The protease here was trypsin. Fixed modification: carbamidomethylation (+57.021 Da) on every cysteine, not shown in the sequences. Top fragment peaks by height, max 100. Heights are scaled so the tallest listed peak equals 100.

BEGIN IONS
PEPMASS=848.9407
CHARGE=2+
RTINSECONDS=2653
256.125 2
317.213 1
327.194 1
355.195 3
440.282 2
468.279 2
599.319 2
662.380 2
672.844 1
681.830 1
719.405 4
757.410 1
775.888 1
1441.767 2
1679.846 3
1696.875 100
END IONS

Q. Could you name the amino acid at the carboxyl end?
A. K (lysine).

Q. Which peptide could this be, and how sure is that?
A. SPAVLMQNHGPFTIGK (confidence 99%)

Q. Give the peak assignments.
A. y3+ at 317.213; y6+ at 662.380; y7+ at 719.405; b3+ at 256.125; b4+ at 355.195; b5+ at 468.279; b6+ at 599.319; b15++ at 775.888; b13-H2O++ at 681.830; a5+ at 440.282; parent+ at 1696.875

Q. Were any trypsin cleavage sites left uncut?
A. None were missed.

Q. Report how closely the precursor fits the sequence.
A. The calculated m/z equals 848.9456; accordingly, the error equals -5.8 ppm.